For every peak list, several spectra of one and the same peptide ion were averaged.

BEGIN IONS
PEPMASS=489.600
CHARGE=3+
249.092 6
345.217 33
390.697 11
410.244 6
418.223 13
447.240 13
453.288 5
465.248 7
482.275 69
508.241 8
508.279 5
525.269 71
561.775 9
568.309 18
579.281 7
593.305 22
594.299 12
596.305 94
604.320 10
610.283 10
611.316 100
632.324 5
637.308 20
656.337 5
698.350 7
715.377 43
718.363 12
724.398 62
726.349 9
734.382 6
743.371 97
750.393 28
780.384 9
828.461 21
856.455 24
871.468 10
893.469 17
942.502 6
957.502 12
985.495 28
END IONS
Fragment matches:
ion	m/z
y3	345.217
b4	410.244
y4-NH3	465.248
y4	482.275
b5-NH3	508.241
b5	525.269
b10++	561.775
a6	568.309
b6-NH3	579.281
y5-H2O	593.305
y5-H2O M+1	594.299
b6	596.305
y5	611.316
a7	715.377
y6	724.398
b7-NH3	726.349
b7	743.371
a8	828.461
b8	856.455
y7	871.468
y8	942.502
a9	957.502
b9	985.495
Candidate: RPGVDAFLEHLGR
Chance of being right: 0.99
Other possibilities: n/a
Modified residues: none
Elemental formula: C65H103N21O18
Theoretical neutral mass: 1465.7790 Da

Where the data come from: This sample is of Zea mays origin. Fragmentation method: CID.